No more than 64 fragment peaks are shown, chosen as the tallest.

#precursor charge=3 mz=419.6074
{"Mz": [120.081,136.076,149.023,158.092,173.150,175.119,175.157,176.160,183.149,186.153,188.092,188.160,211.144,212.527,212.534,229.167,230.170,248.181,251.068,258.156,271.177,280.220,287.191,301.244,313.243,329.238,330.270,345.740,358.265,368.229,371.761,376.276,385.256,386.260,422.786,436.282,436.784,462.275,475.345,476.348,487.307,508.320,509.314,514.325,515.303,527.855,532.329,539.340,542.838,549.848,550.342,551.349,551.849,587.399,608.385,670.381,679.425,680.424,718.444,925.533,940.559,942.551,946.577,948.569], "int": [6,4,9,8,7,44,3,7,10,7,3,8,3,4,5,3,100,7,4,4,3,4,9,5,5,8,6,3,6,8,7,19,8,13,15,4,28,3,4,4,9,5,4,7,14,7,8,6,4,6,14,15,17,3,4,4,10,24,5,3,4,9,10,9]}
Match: (+229.16)-GVEK(+229.16)PLR (confidence 0.99)
Modified residues: a TMT 6/10/11-plex tag on the N-terminus and a TMT 6/10/11-plex tag on K4
Calculated mass: 1255.8018 Da
Mass error: -1.1 ppm
Intensity explained: 43%
Bond coverage: 5 of 6
Protein match: Insulin-like growth factor-binding protein 4 (Igfbp4, P47879)
Protein positions: 85-91
Organism: Mus musculus
Annotation: y1-NH3 158.09, y1 175.12, cleaved tag 230.17, y2-NH3 271.18, b1 287.19, a2 358.27, y3-NH3 368.23, y4^2 371.76, y3 385.26, b2 386.26, y5^2 436.28, b4^2 436.78, a3 487.31, b3 515.30

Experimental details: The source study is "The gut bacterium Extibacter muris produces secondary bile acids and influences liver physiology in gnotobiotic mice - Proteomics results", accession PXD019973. This sample is of Mus musculus origin. Sample details: material: liver. The digest was prepared with trypsin. Acquisition was done on Q Exactive HF.